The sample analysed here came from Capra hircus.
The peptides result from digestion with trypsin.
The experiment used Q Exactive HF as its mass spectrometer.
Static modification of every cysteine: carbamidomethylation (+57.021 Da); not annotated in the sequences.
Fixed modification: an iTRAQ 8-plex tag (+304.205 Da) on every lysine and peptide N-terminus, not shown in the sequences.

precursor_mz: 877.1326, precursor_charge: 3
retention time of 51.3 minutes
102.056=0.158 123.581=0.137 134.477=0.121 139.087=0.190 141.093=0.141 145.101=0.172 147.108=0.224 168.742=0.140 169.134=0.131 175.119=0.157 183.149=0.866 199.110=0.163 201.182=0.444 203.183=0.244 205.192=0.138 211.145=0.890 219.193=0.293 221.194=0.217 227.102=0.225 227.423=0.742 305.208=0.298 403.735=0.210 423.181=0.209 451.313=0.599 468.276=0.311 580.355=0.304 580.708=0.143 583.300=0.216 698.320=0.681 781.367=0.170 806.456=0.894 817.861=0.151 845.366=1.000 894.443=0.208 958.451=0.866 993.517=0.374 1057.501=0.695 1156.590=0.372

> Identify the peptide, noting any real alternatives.
YDDM[+15.9949]LVVPIIENTPEEK 99%

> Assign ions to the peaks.
imm(E) (102.056), internal-PI-CO (183.149), internal-PI (211.145), internal-PE (227.102), y4++ (403.735), y1+ (451.313), b1+ (468.276), y2+ (580.355), b2+ (583.300), b3+ (698.320), b4-CH4SO+ (781.367), y4+ (806.456), b4+ (845.366), b5+ (958.451), b6-CH4SO+ (993.517), b6+ (1057.501), b7+ (1156.590)

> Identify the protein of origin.
Methylthioribulose-1-phosphate dehydratase (APIP, A0A452G4N6), residues 155 to 171.